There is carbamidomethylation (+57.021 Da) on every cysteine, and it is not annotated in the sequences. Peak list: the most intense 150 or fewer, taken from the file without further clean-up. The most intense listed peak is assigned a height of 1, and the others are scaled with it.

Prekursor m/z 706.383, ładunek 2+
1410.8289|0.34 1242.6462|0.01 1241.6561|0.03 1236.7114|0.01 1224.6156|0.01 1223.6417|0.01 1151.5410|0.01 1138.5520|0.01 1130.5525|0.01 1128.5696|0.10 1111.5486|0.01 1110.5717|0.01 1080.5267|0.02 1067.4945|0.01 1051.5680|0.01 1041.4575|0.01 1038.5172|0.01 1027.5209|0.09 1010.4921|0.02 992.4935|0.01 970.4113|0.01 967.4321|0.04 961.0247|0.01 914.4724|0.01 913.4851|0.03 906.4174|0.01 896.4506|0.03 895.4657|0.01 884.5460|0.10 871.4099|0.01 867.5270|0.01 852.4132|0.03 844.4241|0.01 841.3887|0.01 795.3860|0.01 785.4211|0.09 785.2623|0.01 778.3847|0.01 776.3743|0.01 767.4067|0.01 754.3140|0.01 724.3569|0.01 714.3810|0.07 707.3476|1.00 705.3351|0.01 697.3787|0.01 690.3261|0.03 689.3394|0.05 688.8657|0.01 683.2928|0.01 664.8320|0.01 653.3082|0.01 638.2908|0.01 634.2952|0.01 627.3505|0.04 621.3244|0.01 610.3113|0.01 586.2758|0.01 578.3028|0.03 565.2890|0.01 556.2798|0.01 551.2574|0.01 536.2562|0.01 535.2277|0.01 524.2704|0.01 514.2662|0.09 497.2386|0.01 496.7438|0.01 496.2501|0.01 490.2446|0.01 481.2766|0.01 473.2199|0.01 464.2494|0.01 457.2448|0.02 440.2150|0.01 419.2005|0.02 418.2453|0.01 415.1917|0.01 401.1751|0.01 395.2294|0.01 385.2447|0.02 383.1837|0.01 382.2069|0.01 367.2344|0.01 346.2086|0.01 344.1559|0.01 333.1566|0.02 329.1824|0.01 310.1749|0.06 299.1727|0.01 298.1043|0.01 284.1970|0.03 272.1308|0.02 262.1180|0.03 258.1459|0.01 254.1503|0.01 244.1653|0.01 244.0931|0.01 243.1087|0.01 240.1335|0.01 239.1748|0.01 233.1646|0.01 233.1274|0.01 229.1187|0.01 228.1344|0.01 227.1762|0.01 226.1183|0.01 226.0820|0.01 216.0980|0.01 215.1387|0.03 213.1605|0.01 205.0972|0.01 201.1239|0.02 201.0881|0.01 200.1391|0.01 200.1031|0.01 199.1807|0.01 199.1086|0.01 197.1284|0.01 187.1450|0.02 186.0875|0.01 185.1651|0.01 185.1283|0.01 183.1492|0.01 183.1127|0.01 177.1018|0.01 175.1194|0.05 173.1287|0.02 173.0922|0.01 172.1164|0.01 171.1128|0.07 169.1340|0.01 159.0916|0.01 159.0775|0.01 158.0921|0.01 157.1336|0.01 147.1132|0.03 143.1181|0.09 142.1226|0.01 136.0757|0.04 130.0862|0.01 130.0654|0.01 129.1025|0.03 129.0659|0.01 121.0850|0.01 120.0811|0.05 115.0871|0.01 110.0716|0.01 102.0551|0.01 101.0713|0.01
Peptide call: GILTNQASIGFYK, probability 99%
Modifications: none
Explained intensity: 38%
Bonds covered: 11 of 12
Protein match: Vesicular-fusion protein SEC18 (SMACR_08261, A0A8S8ZSB8)
Taxon: Sordaria macrospora
Identified fragments:
101.0713,Imm-Q
120.0811,Imm-F
121.0850,Imm-F M+1
129.1025,y1-H2O
130.0862,y1-NH3
136.0757,Imm-Y
143.1181,a2
147.1132,y1
159.0775,internal-AS
171.1128,b2
172.1164,b2 M+1
173.1287,internal-SI-CO
177.1018,internal-GF-CO
183.1127,internal-SI-H2O
187.1450,internal-LT-CO
197.1284,internal-LT-H2O
199.1807,internal-IL-CO
200.1031,internal-QA
201.1239,internal-SI
205.0972,internal-GF
215.1387,internal-LT
216.0980,internal-TN
227.1762,internal-IL
240.1335,internal-SIG-H2O
243.1087,internal-NQ
258.1459,internal-SIG
284.1970,b3
310.1749,y2
329.1824,internal-LTN
344.1559,internal-TNQ
367.2344,b4-H2O
385.2447,b4
401.1751,internal-NQAS
415.1917,internal-TNQA
440.2150,y3-NH3
457.2448,y3
481.2766,b5-H2O
497.2386,y4-NH3
514.2662,y4
556.2798,y10-NH3^2
610.3113,b6-NH3
621.3244,y11^2
627.3505,b6
697.3787,precursor-H2O^2
714.3810,y6
767.4067,b8-H2O
785.4211,b8
895.4657,y8-H2O
896.4506,y8-NH3
913.4851,y8
1010.4921,y9-NH3
1027.5209,y9
1110.5717,y10-H2O
1111.5486,y10-NH3
1128.5696,y10
1223.6417,y11-H2O
1224.6156,y11-NH3
1241.6561,y11

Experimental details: Taxonomy: Sordaria macrospora. The sample: material: mycelium; medium: biomalt maize medium (BMM), liquid; time: 3 days growth; extract: anti-TagRFP-T pulldown, in-gel tryptic digest. Enzymatic digestion was performed using trypsin. The peptides were measured on Q Exactive HF. Peaks come from MaxQuant's processed lists, in which most multiply charged fragments are given as 1+.